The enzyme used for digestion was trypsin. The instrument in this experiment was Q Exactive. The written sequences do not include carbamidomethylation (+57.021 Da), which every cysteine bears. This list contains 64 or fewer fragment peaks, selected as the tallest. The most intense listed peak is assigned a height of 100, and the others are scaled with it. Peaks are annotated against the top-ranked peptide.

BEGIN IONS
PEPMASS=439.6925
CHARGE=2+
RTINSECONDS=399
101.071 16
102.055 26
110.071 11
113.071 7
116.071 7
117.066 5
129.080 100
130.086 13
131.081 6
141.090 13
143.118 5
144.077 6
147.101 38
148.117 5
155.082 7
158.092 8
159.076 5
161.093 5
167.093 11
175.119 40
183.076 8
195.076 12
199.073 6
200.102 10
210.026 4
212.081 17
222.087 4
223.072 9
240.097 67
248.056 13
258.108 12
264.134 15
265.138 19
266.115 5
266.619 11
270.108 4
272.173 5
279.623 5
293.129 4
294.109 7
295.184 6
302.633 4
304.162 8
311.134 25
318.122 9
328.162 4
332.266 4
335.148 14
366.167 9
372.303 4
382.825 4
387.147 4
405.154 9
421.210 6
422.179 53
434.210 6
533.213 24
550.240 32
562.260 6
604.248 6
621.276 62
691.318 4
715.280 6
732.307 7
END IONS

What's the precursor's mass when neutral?
877.370 Da, i.e. (m/z − 1.00728) × 2.

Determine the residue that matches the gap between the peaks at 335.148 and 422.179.
The difference is 87.031, which corresponds to serine (S), residue mass 87.032.

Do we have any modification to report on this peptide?
None.

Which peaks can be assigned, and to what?
175.12 (y1 +R), 335.15 (y2 +C), 422.18 (y3 +S), 550.24 (y4 +Q), 621.28 (y5 +A), 258.11 (b2 +EQ), 158.09 (y1-NH3), 318.12 (y2-NH3), 405.15 (y3-NH3), 533.21 (y4-NH3), 266.62 (y4-H2O^2+), 604.25 (y5-NH3), 732.31 (y6-NH3), 366.17 (y6-H2O^2+), 240.10 (b2-H2O), 311.13 (b3-H2O), 102.06 (a1), 200.10 (internal QA), 328.16 (internal QAQ), 101.07 (imm Q)

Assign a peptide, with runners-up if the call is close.
EQAQSCR (prob. 99%)

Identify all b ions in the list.
b2.

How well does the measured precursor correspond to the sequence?
With a calculated m/z of 439.6929, the error comes to -0.9 ppm.

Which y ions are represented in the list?
y1, y2, y3, y4 and y5.

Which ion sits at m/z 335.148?
The m/z 335.148 peak is y2, meaning the last 2 residues (CR), charge 1+.